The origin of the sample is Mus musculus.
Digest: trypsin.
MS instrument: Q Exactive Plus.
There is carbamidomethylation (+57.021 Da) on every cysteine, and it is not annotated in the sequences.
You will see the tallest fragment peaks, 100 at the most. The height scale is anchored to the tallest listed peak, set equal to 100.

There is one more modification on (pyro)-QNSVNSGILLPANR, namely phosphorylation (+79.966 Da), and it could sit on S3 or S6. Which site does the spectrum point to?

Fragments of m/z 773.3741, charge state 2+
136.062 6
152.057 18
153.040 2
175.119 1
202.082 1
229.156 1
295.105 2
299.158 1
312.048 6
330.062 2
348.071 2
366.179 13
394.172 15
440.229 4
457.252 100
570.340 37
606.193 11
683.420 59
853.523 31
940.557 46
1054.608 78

Result: site S3, (pyro)-QNS(ph)VNSGILLPANR. Checked against b5 at 606.193, y9 at 940.557 and y10 at 1054.608: S3 fits, no fit for S6.

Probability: 99%
Ion assignments: y4 457.252 | y10 1054.608 | y6 683.420 | y9 940.557 | y5 570.340 | y8 853.523 | b4-H3PO4 394.172 | b5 606.193 | y4-NH3 440.229 | b3-H3PO4 295.105 | y1 175.119 | int NS 202.082